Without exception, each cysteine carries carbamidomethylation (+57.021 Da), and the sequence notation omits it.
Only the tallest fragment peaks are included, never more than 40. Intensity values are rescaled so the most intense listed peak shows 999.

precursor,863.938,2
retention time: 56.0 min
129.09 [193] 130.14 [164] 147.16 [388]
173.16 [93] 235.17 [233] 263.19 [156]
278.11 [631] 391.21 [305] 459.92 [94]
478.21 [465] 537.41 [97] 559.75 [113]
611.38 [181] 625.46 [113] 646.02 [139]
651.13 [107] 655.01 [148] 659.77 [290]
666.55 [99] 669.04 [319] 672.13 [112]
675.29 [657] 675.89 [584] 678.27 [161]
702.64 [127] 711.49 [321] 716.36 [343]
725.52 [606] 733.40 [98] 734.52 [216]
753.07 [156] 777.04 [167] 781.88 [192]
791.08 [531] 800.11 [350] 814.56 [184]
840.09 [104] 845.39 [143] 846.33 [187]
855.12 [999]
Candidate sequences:
* VYDERKEESISLMK, 0.99
Modifications: none
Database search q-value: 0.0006
Protein match: Structural maintenance of chromosomes protein 3 (Smc3, Q9CW03)
Residues whose order the peaks leave open: E4-E8, S9-I10
Assignments:
mz,ion
855.12,parent-H2O 2+
675.29,y11 2+
278.11,y2
725.52,b12 2+
791.08,b13 2+ or b6
478.21,y4
147.16,y1
669.04,b11 2+
391.21,y3
235.17,a2
129.09,y1-H2O
814.56,y13 2+
678.27,y6
263.19,b2
625.46,b10 2+

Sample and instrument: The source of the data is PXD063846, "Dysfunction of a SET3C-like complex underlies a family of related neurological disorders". This one is from Mus musculus. Experimental condition: material: cells; treatment: bait: wild-type EGFP-ANKRD11. Cleaved with trypsin. For these spectra the fragmentation method was HCD. Fragment m/z values are accurate only to about 0.5.